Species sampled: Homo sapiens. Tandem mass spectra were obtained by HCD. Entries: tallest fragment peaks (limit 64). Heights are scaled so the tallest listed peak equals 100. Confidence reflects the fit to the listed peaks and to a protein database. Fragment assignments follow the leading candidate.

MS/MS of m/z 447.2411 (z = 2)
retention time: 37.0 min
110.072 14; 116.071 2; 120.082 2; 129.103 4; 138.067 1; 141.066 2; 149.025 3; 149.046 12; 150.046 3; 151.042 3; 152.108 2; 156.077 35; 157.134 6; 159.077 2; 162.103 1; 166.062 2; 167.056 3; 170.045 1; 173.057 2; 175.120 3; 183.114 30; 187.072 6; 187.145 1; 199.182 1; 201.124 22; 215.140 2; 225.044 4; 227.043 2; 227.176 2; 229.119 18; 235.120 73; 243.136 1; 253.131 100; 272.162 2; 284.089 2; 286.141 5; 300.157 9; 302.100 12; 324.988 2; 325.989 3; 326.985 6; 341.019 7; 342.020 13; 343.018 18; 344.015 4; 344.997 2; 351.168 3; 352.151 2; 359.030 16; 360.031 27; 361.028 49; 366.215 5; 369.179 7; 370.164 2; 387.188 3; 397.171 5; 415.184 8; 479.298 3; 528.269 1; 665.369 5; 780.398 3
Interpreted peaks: 156.077 [y1 +H] | 253.131 [y2 +P] | 366.215 [y3 +I] | 479.298 [y4 +I] | 665.369 [y6 +GE] | 780.398 [y7 +D] | 229.119 [b2 +LD] | 286.141 [b3 +G] | 415.184 [b4 +E] | 528.269 [b5 +I] | 138.067 [y1-H2O] | 235.120 [y2-H2O] | 397.171 [b4-H2O] | 201.124 [a2] | 387.188 [a4] | 284.089 [internal DGE-H2O] | 300.157 [internal GEI] | 302.100 [internal DGE] | 110.072 [imm. H]
Suggested sequence: LDGEIIPH
Confidence: 99%
Molecular formula: C40H64N10O13; Monoisotopic mass: 892.4654 Da; Share of listed intensity explained: 55%; Source protein: Adenylosuccinate synthetase isozyme 2 (ADSS2, P30520); Protein positions: 380-387; Protein's organism: Homo sapiens; Residues whose order the peaks leave open: none